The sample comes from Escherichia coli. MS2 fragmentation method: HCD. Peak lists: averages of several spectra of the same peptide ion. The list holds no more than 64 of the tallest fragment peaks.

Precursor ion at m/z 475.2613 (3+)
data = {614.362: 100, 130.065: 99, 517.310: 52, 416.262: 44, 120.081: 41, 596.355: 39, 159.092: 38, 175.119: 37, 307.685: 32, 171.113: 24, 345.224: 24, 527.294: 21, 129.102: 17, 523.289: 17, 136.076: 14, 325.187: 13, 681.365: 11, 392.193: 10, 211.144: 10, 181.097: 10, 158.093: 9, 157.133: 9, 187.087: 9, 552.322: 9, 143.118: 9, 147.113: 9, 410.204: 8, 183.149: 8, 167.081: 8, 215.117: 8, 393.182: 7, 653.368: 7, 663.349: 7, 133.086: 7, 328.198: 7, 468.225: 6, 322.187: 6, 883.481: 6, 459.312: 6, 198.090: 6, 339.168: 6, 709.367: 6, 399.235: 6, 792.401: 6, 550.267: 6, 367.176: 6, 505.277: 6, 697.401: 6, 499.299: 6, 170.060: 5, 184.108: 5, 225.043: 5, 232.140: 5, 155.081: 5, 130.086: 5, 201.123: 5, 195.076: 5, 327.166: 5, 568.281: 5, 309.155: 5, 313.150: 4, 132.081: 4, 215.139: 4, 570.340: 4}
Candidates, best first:
1. IPNPTWTPTAGIR | firm
Mods: none
Monoisotopic mass: 1422.7619 Da
Bond coverage: 9 of 12
Protein match: Probable L,D-transpeptidase YnhG (ynhG, P76193)
Position in protein: 142-154
Stretches of unproven order: I1-P2, P4-T5, G11-I12
Peak labels: 614.362 y6, 517.310 y5, 416.262 y4, 596.355 y6-H2O, 159.092 immonium W, 175.119 y1, 307.685 y6 2+, 171.113 int. GI, 345.224 y3, 523.289 b5, 325.187 b3, 681.365 a6, 211.144 b2, 158.093 y1-NH3, 143.118 int. GI-CO, 410.204 int. PNPT, 183.149 a2, 328.198 y3-NH3, 883.481 y8-H2O, 709.367 b6, 399.235 y4-NH3, 792.401 b7-H2O, 505.277 b5-H2O, 697.401 y7-H2O, 499.299 y5-H2O, 327.166 int. PTAG, 309.155 int. PNP, 313.150 int. NPT